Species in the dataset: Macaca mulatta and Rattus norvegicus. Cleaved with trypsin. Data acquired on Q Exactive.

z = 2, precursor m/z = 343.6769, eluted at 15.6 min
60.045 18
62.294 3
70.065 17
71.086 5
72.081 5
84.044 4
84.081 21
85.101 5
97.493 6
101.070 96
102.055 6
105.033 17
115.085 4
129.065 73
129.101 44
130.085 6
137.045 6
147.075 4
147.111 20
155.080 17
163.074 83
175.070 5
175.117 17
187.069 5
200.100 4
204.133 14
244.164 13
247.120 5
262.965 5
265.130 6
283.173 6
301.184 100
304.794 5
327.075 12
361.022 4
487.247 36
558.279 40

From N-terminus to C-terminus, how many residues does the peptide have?
The peptide has 8 residues.

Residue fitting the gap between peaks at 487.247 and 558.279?
Difference 71.032, in line with alanine (A) (residue mass 71.037).

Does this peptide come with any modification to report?
Negative.

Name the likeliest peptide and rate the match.
GAAGEPGK
ID confidence: 0.99
Also possible: n/a

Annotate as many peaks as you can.
immonium P at 70.065, immonium E-H2O at 84.044, immonium K-NH3 at 84.081, a2 at 101.070, immonium E at 102.055, b2 at 129.065, y1-H2O at 129.101, y1-NH3 at 130.085, y1 at 147.111, int. PG at 155.080, int. GE at 187.069, b3 at 200.100, y2 at 204.133, y3-H2O at 283.173, y3 at 301.184, y5 at 487.247, y6 at 558.279